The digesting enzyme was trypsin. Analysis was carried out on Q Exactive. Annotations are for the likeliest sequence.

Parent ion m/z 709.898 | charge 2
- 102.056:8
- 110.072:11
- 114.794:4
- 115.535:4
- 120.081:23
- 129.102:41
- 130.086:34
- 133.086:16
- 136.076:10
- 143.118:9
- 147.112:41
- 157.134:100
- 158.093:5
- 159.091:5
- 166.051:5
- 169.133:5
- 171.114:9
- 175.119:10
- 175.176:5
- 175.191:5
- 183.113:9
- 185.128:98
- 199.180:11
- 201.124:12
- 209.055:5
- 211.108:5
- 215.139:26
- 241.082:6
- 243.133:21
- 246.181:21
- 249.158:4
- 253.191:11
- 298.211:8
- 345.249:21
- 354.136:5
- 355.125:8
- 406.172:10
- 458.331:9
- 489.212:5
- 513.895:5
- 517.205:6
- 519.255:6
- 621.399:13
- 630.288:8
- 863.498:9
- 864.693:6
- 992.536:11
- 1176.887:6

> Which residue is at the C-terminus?
The residue is lysine (K).

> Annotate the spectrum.
* 147.112 = y1+
* 246.181 = y2+
* 345.249 = y3+
* 458.331 = y4+
* 621.399 = y5+
* 863.498 = y7+
* 992.536 = y8+
* 185.128 = b2+
* 298.211 = b3+
* 129.102 = y1-H2O+
* 130.086 = y1-NH3+
* 157.134 = a2+
* 215.139 = internal-IE-CO
* 243.133 = internal-IE
* 406.172 = internal-NQY
* 519.255 = internal-NQYL
* 102.056 = imm(E)
* 136.076 = imm(Y)

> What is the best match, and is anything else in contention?
ALIEENQYLVVK [99%]